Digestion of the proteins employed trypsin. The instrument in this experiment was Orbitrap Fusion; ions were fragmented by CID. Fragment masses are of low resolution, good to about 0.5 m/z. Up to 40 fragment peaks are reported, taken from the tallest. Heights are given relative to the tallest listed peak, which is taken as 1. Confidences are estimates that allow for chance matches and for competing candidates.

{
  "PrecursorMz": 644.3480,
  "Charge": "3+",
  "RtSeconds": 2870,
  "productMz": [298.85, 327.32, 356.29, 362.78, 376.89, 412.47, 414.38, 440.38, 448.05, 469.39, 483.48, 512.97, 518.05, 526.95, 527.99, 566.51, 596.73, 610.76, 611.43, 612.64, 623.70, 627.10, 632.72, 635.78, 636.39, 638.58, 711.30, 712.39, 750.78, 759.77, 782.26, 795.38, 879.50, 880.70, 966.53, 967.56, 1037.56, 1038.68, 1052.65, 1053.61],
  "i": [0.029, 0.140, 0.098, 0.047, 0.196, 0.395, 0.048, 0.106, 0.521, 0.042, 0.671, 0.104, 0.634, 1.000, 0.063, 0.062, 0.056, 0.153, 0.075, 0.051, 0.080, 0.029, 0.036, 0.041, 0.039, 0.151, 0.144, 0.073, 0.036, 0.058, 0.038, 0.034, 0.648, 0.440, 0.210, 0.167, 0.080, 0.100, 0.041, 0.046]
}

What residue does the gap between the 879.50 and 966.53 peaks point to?
The gap equals 87.03 and corresponds to serine (S), which has a residue mass of 87.03.

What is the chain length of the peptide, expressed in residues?
19 residues.

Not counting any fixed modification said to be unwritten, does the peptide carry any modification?
Yes. Reportable: a TMT 6/10/11-plex tag on the N-terminus.

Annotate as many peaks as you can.
- y4, 414.38
- y7, 711.30
- y7^2, 356.29
- y8, 782.26
- y9, 879.50
- y9^2, 440.38
- y10, 966.53
- y11, 1037.56
- b5^2, 327.32
- b6^2, 376.89
- b7^2, 412.47
- b8^2, 448.05
- b9^2, 483.48
- b10, 1052.65
- b10^2, 526.95
- b12^2, 610.76
- b15^2, 759.77
- b10-H2O^2, 518.05
- b11-H2O^2, 566.51
- precursor-H2O^3, 638.58
- y7 M+1, 712.39

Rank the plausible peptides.
(tmt)-ATGHGVAAASPAPAEAPAR 99%

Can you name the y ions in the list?
y4, y7, y8, y9, y10 and y11.

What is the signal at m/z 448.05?
Ion: b8^2. m/z: 448.05. Corresponds to the first 8 residues (ATGHGVAA), charge 2+.

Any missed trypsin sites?
No missed sites.